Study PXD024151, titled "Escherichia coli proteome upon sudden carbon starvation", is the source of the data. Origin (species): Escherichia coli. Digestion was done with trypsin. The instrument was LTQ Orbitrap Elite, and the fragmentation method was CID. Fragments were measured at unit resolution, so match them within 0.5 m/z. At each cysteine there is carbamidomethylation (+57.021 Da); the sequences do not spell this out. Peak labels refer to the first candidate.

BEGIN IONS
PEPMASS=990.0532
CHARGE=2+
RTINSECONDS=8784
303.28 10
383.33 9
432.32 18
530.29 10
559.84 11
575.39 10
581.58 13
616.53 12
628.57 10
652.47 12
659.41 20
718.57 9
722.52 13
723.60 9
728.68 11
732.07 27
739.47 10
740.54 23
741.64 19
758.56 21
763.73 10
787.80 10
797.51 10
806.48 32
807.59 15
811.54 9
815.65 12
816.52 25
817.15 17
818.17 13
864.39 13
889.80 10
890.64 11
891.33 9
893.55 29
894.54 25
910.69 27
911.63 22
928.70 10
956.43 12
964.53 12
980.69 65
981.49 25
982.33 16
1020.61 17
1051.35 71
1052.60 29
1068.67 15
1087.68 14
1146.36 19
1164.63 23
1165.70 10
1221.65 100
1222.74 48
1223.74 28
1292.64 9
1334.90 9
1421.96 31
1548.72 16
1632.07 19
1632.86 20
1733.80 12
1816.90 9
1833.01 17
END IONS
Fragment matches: {"y4": 432.32, "a5": 530.29, "y6": 659.41, "b7-H2O": 740.54, "b7": 758.56, "b8-H2O": 797.51, "y7": 806.48, "y7 M+1": 807.59, "b8": 815.65, "y16 2+": 816.52, "y8": 893.55, "b9": 928.70, "y9": 980.69, "y9 M+1": 981.49, "y10": 1051.35, "b11-H2O": 1068.67, "y11": 1164.63, "y11 M+1": 1165.70, "y12": 1221.65, "y12 M+1": 1222.74, "y13": 1334.90, "y14": 1421.96, "y16": 1632.07, "b18": 1833.01}
Putative peptide: TVFPISLGLASSFNLDAVK
Probability correct: 0.99
Other possibilities: none
Modified residues: none; Formula: C92H147N21O27; Explained intensity: 53%; Bond coverage: 12 of 18; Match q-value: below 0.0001; Protein: Periplasmic beta-glucosidase (bglX, P33363); Position in protein: 118-136; Taxon: Escherichia coli